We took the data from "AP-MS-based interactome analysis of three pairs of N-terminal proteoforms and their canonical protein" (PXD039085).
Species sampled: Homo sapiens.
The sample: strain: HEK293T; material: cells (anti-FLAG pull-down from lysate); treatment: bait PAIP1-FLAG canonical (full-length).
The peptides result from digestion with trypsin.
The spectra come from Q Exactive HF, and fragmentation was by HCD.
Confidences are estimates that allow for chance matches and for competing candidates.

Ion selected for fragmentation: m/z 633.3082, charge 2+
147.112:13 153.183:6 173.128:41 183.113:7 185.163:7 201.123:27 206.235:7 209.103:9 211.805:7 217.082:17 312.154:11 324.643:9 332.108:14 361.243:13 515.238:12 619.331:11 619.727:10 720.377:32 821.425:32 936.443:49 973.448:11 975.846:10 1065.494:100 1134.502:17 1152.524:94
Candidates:
1) LSEDTTEETLK 0.99
Precursor error: -1.3 ppm
Intensity explained: 85%
Backbone bonds with an ion: 8 of 10
Protein match: Nucleolin (NCL, P19338)
Residues: 579-589
Peptide ends: one end was not made by the enzyme
Fragment annotation:
* 147.11 = y1
* 361.24 = y3
* 619.33 = y5
* 720.38 = y6
* 821.43 = y7
* 936.44 = y8
* 1065.49 = y9
* 1152.52 = y10
* 201.12 = b2
* 1134.50 = y10-18
* 183.11 = b2-18
* 312.15 = b3-18
* 173.13 = a2
* 217.08 = int(SE)
* 332.11 = int(SED)